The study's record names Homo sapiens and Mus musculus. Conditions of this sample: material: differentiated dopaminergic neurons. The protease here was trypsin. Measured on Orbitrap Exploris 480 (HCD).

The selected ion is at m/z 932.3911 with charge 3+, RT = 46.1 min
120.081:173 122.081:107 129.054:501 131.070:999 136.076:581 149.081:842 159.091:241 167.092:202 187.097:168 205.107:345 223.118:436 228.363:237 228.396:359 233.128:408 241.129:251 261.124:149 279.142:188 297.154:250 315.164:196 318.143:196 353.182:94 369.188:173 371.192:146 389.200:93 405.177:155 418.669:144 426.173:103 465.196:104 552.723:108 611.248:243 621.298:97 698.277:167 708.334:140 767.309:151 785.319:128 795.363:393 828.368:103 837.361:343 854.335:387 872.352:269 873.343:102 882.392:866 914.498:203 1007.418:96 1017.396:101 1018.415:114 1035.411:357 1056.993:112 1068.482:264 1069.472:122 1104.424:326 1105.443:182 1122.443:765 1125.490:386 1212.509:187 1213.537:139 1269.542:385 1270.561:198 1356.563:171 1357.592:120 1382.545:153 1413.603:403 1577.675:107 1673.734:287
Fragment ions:
m/z 465.196: y4
m/z 621.298: y5 +R
m/z 708.334: y6 +S
m/z 795.363: y7 +S
m/z 882.392: y8 +S
m/z 1068.482: y9 +W
m/z 1125.490: y10 +G
m/z 1212.509: y11 +S
m/z 1269.542: y12 +G
m/z 1356.563: y13 +S
m/z 1413.603: y14 +G
m/z 1673.734: y16 +PY
m/z 837.361: y16(2+)
m/z 426.173: b5
m/z 611.248: b7 +GQ
m/z 698.277: b8 +S
m/z 785.319: b9 +S
m/z 872.352: b10 +S
m/z 1035.411: b11 +Y
m/z 1122.443: b12 +S
m/z 1382.545: b14 +PY
m/z 828.368: y16-H2O(2+)
m/z 767.309: b9-H2O
m/z 854.335: b10-H2O
m/z 1017.396: b11-H2O
m/z 1104.424: b12-H2O
m/z 552.723: b12-H2O(2+)
m/z 167.092: a2
m/z 1007.418: a11
m/z 233.128: int. PY-CO
m/z 261.124: int. PY
m/z 318.143: int. PYG
m/z 405.177: int. SPYG
m/z 136.076: immonium Y
m/z 159.091: immonium W
Best candidate: HGSGSGQSSSYSPYGSGSGWSSSRGPYE (near certain)
Elemental formula: C117H163N35O46; Precursor error: +0.8 ppm; Intensity explained: 57%; Bonds covered: 18 of 27; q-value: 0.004; Protein: Hornerin (HRNR, Q86YZ3); Taxon: Homo sapiens; Termini: one end was not made by the enzyme; Order taken from the database: H1-S5, G6-Q7, P13-Y14, G25-E28